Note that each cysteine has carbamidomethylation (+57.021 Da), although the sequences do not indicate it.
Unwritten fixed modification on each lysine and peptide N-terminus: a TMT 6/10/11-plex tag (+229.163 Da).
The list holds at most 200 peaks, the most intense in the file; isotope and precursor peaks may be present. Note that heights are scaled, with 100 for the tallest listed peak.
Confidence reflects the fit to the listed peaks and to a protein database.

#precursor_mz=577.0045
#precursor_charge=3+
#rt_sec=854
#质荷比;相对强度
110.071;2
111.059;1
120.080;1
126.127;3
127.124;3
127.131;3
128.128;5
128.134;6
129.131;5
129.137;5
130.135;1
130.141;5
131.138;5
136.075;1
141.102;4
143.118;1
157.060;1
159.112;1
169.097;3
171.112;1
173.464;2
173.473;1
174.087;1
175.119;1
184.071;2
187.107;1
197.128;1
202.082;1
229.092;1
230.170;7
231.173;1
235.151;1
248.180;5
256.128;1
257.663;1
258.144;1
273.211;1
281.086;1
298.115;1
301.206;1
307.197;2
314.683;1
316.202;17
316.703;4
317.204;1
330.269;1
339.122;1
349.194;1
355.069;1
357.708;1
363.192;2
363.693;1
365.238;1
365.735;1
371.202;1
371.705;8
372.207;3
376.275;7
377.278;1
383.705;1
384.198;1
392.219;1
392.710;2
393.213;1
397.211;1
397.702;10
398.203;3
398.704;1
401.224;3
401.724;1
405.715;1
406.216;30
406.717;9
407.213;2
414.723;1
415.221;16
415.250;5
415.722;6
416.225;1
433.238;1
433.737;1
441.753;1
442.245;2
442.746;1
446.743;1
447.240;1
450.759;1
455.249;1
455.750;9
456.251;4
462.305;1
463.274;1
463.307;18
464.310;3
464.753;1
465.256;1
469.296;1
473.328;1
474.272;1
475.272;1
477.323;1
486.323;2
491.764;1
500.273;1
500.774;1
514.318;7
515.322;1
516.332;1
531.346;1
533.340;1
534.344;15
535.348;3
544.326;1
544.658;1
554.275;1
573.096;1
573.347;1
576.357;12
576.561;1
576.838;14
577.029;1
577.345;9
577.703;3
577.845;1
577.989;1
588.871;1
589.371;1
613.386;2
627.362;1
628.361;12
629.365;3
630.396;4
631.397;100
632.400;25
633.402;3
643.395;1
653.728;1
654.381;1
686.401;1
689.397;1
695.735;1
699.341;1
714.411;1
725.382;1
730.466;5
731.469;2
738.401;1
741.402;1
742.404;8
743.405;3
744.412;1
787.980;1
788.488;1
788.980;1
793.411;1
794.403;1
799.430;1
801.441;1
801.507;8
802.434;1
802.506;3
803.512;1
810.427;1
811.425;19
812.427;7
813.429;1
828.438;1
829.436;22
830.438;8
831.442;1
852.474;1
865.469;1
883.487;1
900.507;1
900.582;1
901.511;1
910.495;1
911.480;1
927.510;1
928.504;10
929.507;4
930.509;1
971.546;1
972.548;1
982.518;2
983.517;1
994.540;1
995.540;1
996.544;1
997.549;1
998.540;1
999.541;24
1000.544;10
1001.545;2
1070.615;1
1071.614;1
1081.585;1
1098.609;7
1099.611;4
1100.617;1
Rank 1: ANVNNSVAVPASK [0.99]
Chemical formula: C69[13C]8H131N19[15N]2O23
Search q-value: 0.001
Taxon: Chaetomium thermophilum
Measured neutral mass: 1727.992 Da
Residues the ladder does not order: none
Identified fragments: 126.13 = reporter; 127.12 = reporter; 127.13 = reporter; 128.13 = reporter; 128.13 = reporter; 129.13 = reporter; 129.14 = reporter; 130.14 = reporter; 130.14 = reporter; 131.14 = reporter; 141.10 = internal-PA-CO; 143.12 = internal-VA-CO; 159.11 = internal-SV-CO; 169.10 = internal-PA; 171.11 = internal-VA; 174.09 = internal-NS-CO; 184.07 = internal-NS-H2O; 187.11 = internal-SV; 197.13 = internal-VP; 202.08 = internal-NS; 229.09 = internal-NN; 230.17 = cleaved tag; 231.17 = cleaved tag M+1; 256.13 = internal-PAS; 258.14 = internal-SVA; 273.21 = a1; 301.21 = b1; 307.20 = y4-H2O²⁺; 316.20 = y4²⁺; 316.70 = y4²⁺ M+1; 317.20 = y4²⁺ M+2; 365.74 = y5²⁺; 376.28 = y1; 377.28 = y1 M+1; 415.25 = b2; 463.31 = y2; 464.31 = y2 M+1; 486.32 = a3; 514.32 = b3; 515.32 = b3 M+1; 516.33 = y3-H2O; 534.34 = y3; 535.35 = y3 M+1; 613.39 = y4-H2O; 628.36 = b4; 629.37 = b4 M+1; 631.40 = y4; 632.40 = y4 M+1; 633.40 = y4 M+2; 714.41 = a5; 725.38 = b5-NH3; 730.47 = y5; 731.47 = y5 M+1; 742.40 = b5; 743.41 = b5 M+1; 744.41 = b5 M+2; 801.44 = a6; 801.51 = y6; 802.51 = y6 M+1; 803.51 = y6 M+2; 811.43 = b6-H2O; 812.43 = b6-H2O M+1; 813.43 = b6-H2O M+2; 829.44 = b6; 830.44 = b6 M+1; 831.44 = b6 M+2; 900.51 = a7; 901.51 = a7 M+1; 910.50 = b7-H2O; 911.48 = b7-NH3; 928.50 = b7; 929.51 = b7 M+1; 930.51 = b7 M+2; 971.55 = a8; 972.55 = a8 M+1; 982.52 = b8-NH3; 983.52 = b8-NH3 M+1; 999.54 = b8; 1000.54 = b8 M+1; 1001.55 = b8 M+2; 1070.62 = a9; 1071.61 = a9 M+1; 1081.59 = b9-NH3; 1098.61 = b9; 1099.61 = b9 M+1; 1100.62 = b9 M+2

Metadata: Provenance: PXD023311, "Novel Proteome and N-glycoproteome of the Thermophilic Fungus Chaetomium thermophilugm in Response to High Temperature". The sample material stems from Thermochaetoides thermophila. Sample conditions: strain: CGMCC 3.17990; material: mycelium; medium: CCM medium; time: 3 days growth; temperature: 30, 50 and 55 °C mixed in one TMT set; fraction: 13. Enzymatic digestion was performed using trypsin. The spectra come from Q Exactive Plus, and fragmentation was by HCD.